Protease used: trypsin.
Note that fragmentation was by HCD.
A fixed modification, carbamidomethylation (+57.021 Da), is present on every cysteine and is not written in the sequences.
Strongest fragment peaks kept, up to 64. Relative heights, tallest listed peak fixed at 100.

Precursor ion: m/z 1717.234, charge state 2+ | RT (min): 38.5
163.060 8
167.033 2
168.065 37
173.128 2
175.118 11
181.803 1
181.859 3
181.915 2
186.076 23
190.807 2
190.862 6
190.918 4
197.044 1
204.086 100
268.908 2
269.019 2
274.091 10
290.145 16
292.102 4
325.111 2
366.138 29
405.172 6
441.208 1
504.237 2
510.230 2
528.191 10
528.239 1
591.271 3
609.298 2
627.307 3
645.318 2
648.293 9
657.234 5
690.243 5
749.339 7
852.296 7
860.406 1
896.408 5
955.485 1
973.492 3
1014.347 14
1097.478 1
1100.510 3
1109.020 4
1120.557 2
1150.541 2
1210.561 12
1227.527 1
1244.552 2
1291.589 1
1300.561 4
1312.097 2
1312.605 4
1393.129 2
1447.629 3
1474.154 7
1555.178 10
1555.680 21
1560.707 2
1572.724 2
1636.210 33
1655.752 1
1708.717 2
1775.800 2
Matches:
1. SLGSGGSVSQLFSNFTGSVDDR with an N-glycan of about 1216 Da, composition not settled [90%]
Annotation: 175.118 = y1 +R, 290.145 = y2 +D, 405.172 = y3 +D, 504.237 = y4 +V, 591.271 = y5 +S, 648.293 = y6 +G, 749.339 = y7 +T, 896.408 = y8 +F, 1097.478 = y10 +SN, 1244.552 = y11 +F, 1572.724 = y14 +SQL, 645.318 = b8, 860.406 = b10 +SQ, 973.492 = b11 +L, 1120.557 = b12 +F, 1227.527 = y11-NH3, 441.208 = b6-H2O, 528.239 = b7-H2O, 627.307 = b8-H2O, 955.485 = b11-H2O, 173.128 = a2, 168.065 = HexNAc-2H2O oxonium, 186.076 = HexNAc-H2O oxonium, 204.086 = HexNAc oxonium, 366.138 = HexHexNAc oxonium, 528.191 = Hex2HexNAc oxonium, 1109.020 = Y0++, 1210.561 = Y1++, 1312.097 = Y2++, 1393.129 = Y3++, 1474.154 = Y4++, 1555.178 = Y5++, 1312.605 = Y2++ isotope, 1555.680 = Y5++ isotope